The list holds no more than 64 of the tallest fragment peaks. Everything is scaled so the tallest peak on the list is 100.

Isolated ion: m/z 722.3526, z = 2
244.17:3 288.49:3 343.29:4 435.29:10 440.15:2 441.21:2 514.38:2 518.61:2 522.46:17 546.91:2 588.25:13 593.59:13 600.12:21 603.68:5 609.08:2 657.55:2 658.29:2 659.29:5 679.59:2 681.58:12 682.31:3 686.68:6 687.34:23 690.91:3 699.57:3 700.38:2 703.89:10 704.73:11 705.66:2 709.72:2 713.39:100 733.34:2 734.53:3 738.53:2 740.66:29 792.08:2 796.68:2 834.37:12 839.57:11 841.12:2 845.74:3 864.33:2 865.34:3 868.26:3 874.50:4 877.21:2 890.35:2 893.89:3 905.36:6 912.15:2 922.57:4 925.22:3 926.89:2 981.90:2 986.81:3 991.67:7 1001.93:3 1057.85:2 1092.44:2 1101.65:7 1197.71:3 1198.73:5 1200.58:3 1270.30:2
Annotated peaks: 288.49 y2; 435.29 y3; 522.46 y4; 593.59 y5; 740.66 y6; 839.57 y7; 986.81 y8; 1101.65 y9; 1200.58 y10; 244.17 b2; 343.29 b3; 922.57 b8; 440.15 b4-H2O; 588.25 b5-NH3; 687.34 b6-NH3; 834.37 b7-NH3; 905.36 b8-NH3; 991.67 b9-H2O; 713.39 p-H2O^2
Sequence: QDVDM[+15.9949]VFASFIR
Chance of being right: 99%
Next best: nothing close
Modified residues: oxidation on M5
Calculated mass: 1442.6864 Da
Bonds covered: 9 of 11
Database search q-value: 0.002
Organism: Homo sapiens
Measured neutral mass: 1442.691 Da

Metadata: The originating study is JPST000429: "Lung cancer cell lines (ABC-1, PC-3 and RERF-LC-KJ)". The sample derives from Homo sapiens. Conditions of this sample: strain: PC-3; material: cells; health: lung adenocarcinoma. Cleaved with trypsin. Spectra were recorded on LTQ Orbitrap using CID fragmentation. Fragment m/z values are accurate only to about 0.5.